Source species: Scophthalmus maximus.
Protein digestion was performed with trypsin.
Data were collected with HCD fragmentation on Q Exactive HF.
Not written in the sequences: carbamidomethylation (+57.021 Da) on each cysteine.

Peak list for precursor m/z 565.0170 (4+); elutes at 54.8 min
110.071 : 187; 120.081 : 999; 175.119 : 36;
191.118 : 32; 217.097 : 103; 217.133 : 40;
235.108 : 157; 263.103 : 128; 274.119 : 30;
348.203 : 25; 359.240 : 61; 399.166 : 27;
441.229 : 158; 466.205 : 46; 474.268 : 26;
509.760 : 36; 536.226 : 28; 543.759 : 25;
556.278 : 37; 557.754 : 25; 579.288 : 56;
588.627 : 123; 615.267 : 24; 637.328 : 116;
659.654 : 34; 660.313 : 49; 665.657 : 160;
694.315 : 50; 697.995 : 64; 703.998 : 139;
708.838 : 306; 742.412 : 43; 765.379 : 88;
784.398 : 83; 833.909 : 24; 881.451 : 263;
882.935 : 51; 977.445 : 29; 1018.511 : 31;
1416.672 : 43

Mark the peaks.
y1 +R (175.119); y3 +IA (359.240); y4 +D (474.268); y5 +Y (637.328); y6 +F (784.398); y7 +P (881.451); y7++ (441.229); y8 +H (1018.511); y8++ (509.760); y10++ +WD (660.313); y11 +P (1416.672); y11++ (708.838); y12++ +L (765.379); y13++ +H (833.909); y13+++ (556.278); y14+++ +P (588.627); y17+++ +SGS (665.657); y18+++ +D (703.998); b2 +FD (263.103); a2 (235.108); PHL internal (348.203); PWD internal (399.166); PWDH internal (536.226); Imm-H (110.071); Imm-F (120.081)

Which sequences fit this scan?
{"FDSGSPHLPWDHPFYDIAR": 0.99}

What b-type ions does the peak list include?
b2.

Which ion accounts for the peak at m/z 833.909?
Peak m/z 833.909 -> y13++: the last 13 residues (HLPWDHPFYDIAR), charge 2+.